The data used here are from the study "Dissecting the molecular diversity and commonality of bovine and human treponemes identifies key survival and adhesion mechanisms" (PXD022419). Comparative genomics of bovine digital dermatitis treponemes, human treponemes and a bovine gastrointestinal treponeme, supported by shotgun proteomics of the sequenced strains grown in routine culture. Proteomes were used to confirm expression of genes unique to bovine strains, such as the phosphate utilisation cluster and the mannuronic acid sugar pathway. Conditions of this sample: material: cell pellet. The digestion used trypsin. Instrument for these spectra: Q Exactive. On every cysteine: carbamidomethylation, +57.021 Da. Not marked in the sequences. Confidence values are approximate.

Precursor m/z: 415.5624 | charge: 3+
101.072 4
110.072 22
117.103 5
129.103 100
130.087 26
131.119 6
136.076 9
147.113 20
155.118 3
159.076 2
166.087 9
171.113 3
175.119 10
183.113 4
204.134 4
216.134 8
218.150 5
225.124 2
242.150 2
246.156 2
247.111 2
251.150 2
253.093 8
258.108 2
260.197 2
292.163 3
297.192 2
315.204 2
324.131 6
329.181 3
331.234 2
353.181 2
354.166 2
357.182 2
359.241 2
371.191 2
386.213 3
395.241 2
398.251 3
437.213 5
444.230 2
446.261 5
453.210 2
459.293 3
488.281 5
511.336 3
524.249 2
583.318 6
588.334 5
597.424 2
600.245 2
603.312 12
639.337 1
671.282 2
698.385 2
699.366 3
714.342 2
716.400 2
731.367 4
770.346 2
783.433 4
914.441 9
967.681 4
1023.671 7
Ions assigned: 110.07 = imm. H, 129.10 = y1-H2O, 130.09 = y1-NH3, 147.11 = y1, 216.13 = b2, 260.20 = y2, 292.16 = y5(2+), 297.19 = b3-H2O, 315.20 = b3, 324.13 = int(HDA), 331.23 = y3, 437.21 = int(LHDA), 444.23 = b4-H2O, 446.26 = y4, 453.21 = int(SLHD), 583.32 = y5, 783.43 = y7, 914.44 = b8
Possible peptides:
#1 SKVM[Oxidation]SLHDAIK, probability 0.99
Modified residues: oxidation on M4 | Calculated mass: 1243.6595 Da | Cleavages seen: 8 of 10 | Residues the ladder does not order: S1-K2, S5-L6